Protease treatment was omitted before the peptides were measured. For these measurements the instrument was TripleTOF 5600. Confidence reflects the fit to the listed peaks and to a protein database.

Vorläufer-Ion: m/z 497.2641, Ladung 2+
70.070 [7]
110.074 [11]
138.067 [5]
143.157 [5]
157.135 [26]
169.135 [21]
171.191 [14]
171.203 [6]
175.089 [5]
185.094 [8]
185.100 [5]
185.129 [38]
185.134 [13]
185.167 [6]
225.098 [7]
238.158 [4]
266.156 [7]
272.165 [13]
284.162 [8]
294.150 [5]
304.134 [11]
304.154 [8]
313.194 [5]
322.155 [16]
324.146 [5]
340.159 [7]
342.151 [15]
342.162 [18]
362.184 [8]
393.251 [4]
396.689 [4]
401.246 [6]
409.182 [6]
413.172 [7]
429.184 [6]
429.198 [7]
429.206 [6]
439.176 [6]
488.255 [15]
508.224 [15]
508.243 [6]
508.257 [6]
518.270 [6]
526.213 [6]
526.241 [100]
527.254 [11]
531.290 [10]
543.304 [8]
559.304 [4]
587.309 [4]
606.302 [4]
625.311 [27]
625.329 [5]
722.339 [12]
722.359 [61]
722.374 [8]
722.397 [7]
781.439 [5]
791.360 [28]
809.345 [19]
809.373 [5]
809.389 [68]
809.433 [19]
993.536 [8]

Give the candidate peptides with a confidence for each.
ALSPVPSHW 99%

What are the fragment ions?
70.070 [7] unknown
110.074 [11] imm. H
138.067 [5] unknown
143.157 [5] unknown
157.135 [26] a(2)
169.135 [21] unknown
171.191 [14] unknown
171.203 [6] unknown
175.089 [5] unknown
185.094 [8] unknown
185.100 [5] unknown
185.129 [38] b(2)
185.134 [13] unknown
185.167 [6] unknown
225.098 [7] int. SH
238.158 [4] unknown
266.156 [7] unknown
272.165 [13] b(3)
284.162 [8] int. SPV
294.150 [5] unknown
304.134 [11] unknown
304.154 [8] y(5)-H2O++
313.194 [5] unknown
322.155 [16] unknown
324.146 [5] y(2)-H2O
340.159 [7] unknown
342.151 [15] y(2)
342.162 [18] unknown
362.184 [8] unknown
393.251 [4] unknown
396.689 [4] unknown
401.246 [6] unknown
409.182 [6] unknown
413.172 [7] unknown
429.184 [6] y(3)
429.198 [7] unknown
429.206 [6] unknown
439.176 [6] unknown
488.255 [15] p-H2O++
508.224 [15] y(4)-H2O
508.243 [6] unknown
508.257 [6] unknown
518.270 [6] int. PVPSH
526.213 [6] unknown
526.241 [100] y(4)
527.254 [11] unknown
531.290 [10] unknown
543.304 [8] unknown
559.304 [4] unknown
587.309 [4] unknown
606.302 [4] unknown
625.311 [27] y(5)
625.329 [5] unknown
722.339 [12] unknown
722.359 [61] y(6)
722.374 [8] unknown
722.397 [7] unknown
781.439 [5] unknown
791.360 [28] unknown
809.345 [19] unknown
809.373 [5] unknown
809.389 [68] y(7)
809.433 [19] unknown
993.536 [8] unknown

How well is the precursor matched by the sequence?
With a calculated m/z of 497.2613, the error comes to +5.7 ppm.

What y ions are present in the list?
y2, y3, y4, y5, y6 and y7.